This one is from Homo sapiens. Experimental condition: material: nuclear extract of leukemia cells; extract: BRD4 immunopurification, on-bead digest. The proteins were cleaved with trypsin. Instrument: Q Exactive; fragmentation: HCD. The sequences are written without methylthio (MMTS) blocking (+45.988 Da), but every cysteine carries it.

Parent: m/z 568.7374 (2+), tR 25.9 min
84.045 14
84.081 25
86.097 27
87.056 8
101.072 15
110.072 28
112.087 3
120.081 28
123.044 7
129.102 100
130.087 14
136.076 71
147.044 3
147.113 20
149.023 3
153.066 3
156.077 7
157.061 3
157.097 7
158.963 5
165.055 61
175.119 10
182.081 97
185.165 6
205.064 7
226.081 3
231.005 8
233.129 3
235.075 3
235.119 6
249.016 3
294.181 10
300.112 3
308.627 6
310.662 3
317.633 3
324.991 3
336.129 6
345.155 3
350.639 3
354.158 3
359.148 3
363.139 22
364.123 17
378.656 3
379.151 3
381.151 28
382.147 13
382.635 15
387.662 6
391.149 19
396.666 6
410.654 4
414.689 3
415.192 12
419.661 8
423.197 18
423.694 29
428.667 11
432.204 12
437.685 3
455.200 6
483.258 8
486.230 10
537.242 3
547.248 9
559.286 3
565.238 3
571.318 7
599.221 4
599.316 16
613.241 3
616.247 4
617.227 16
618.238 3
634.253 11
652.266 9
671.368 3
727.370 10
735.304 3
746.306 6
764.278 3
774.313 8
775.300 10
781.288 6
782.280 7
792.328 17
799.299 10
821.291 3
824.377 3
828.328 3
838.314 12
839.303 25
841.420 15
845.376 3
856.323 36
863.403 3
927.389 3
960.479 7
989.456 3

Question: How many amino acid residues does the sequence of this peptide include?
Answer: 10 residues long.

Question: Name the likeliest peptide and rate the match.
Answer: QDHPSSM[+15.9949]GVY (99%)

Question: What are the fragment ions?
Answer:
* 84.045 = imm. Q-NH3
* 101.072 = a1
* 110.072 = imm. H
* 136.076 = imm. Y
* 182.081 = y1
* 226.081 = b2-H2O
* 317.633 = b6-H2O++
* 363.139 = b3-H2O
* 364.123 = b3-NH3
* 381.151 = b3
* 391.149 = b7-H2O++
* 419.661 = b8-H2O++
* 428.667 = b8++
* 537.242 = a5
* 565.238 = b5
* 634.253 = b6-H2O
* 652.266 = b6
* 735.304 = b7-CH4SO
* 781.288 = b7-H2O
* 782.280 = b7-NH3
* 792.328 = b8-CH4SO
* 799.299 = b7
* 828.328 = a8
* 838.314 = b8-H2O
* 839.303 = b8-NH3
* 856.323 = b8

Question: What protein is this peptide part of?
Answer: RNA-binding protein EWS (EWSR1, Q01844), residues 269 to 278.

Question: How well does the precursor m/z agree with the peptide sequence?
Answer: Error in ppm: -0.2 (calculated m/z 568.7375).

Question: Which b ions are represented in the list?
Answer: b3, b5, b6, b7 and b8.

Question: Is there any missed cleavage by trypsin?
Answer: No missed sites.